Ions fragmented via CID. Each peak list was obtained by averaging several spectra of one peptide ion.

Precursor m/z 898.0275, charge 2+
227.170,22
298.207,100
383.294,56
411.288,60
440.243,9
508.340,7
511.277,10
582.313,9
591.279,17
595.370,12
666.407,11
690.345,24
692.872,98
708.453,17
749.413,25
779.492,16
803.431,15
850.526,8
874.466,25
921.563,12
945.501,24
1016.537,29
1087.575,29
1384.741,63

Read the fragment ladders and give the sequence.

Precursor m/z 898.0275 at 2+ works out to 1794.040 Da neutral mass.

y series, read from the C-terminus, starting from water plus a proton (19.018):
y ion 591.279: +572.261 = residues left unassigned
y ion 690.345: +99.066 = V
y ion 803.431: +113.086 = L/I
y ion 874.466: +71.035 = A
y ion 945.501: +71.035 = A
y ion 1016.537: +71.036 = A
y ion 1087.575: +71.038 = A
y ion 1384.741: +297.166 = residues left unassigned
What remains between the final y ion and the whole peptide (MH+)? 410.31 = residues left unassigned

From the N-terminus, the b series, with one proton (1.007) as its origin:
b2 227.170: +226.163 = a gap consistent with L/I + L/I
b3 298.207: +71.037 = A
b4 411.288: +113.081 = L/I
b5 508.340: +97.052 = P
b6 595.370: +87.030 = S
b7 708.453: +113.083 = L/I
b8 779.492: +71.039 = A
b9 850.526: +71.034 = A
b10 921.563: +71.037 = A

That gives {226.163}ALPSLAAAALV{572.261}; these steps do not settle the rest. Mass does not tell L from I, so L stands for either.

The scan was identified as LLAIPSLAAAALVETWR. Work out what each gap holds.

226.163: LL, 226.168 by calculation
572.261: ETWR, 572.271 by calculation
The peptide's calculated mass is 1794.040 Da.

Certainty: 0.99
Annotation:
227.17: b(2)
298.21: b(3)
383.29: a(4)
411.29: b(4)
440.24: PSLAA internal
508.34: b(5)
511.28: PSLAAA internal
591.28: y(4)
595.37: b(6)
690.35: y(5)
692.87: y(13)^2
708.45: b(7)
749.41: y(14)^2
779.49: b(8)
803.43: y(6)
850.53: b(9)
874.47: y(7)
921.56: b(10)
945.50: y(8)
1016.54: y(9)
1087.58: y(10)
1384.74: y(13)